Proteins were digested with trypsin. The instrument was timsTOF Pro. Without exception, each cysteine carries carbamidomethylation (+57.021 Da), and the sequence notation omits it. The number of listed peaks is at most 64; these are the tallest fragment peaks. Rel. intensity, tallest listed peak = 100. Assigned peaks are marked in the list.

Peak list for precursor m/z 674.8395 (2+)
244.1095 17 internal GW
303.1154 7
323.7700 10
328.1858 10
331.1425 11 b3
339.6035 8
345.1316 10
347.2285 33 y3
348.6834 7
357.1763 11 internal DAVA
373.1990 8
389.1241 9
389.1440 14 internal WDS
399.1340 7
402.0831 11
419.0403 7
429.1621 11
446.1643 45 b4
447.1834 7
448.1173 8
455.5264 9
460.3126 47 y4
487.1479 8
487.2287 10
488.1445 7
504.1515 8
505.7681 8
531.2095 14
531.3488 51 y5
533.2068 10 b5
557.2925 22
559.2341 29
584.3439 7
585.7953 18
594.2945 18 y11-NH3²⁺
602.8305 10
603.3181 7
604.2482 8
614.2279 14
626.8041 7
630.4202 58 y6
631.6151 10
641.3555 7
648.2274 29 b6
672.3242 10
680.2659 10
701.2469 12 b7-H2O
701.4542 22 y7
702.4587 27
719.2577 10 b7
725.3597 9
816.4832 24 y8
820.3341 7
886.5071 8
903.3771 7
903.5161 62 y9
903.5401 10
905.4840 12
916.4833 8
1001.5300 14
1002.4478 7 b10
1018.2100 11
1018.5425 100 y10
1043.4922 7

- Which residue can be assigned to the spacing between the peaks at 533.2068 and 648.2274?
  They sit 115.0206 apart, and that matches aspartate (D) (residue mass 115.0269).

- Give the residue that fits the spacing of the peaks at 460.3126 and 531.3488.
  The gap is 71.0362, which matches alanine (A), residue mass 71.0371.

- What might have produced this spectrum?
  SGWDSDAVALLSK [confident]

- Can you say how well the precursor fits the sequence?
  Theory gives m/z 674.8408; the error is then -1.9 ppm.

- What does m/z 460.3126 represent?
  The peak at m/z 460.3126 comes from y4, that is, the last 4 residues (LLSK), charge 1+.

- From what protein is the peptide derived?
  Large ribosomal subunit protein mL38 (mrpl35, O14341), residues 279 to 291.

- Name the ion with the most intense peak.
  m/z 1018.5425 represents y10, namely the last 10 residues (DSDAVALLSK), charge 1+.